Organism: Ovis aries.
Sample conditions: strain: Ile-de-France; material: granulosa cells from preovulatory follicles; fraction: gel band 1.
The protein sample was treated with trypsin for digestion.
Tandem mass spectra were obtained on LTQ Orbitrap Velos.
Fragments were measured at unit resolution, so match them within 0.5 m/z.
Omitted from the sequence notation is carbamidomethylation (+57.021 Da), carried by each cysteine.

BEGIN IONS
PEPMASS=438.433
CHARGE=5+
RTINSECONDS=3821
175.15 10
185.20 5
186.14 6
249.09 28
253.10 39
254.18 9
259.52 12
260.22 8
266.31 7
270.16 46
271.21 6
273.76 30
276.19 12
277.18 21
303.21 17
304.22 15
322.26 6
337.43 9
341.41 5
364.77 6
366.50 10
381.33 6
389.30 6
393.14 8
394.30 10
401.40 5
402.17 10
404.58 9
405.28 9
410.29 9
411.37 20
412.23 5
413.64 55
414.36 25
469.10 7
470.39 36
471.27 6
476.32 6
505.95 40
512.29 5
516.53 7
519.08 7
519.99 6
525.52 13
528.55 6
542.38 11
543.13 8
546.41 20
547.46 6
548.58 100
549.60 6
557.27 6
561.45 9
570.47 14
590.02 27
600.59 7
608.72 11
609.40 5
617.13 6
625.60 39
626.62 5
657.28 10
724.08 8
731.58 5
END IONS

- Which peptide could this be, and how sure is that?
  LRFEPVHGLEAICDKFTR - 99%

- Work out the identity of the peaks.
  175.15 = y1; 276.19 = y2; 413.64 = y6++; 470.39 = y7++; 505.95 = y8++; 570.47 = y9++; 724.08 = y12++; 548.58 = y14+++; 270.16 = b2; 546.41 = b4; 273.76 = b4++; 525.52 = b9++; 590.02 = b10++; 625.60 = b11++; 405.28 = y3-H2O; 253.10 = b2-NH3; 389.30 = a3; 547.46 = b4 13C

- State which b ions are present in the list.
  b2, b4, b9, b10 and b11.

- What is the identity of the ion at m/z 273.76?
  Ion b4++ is the peak at m/z 273.76: the first 4 residues (LRFE), charge 2+.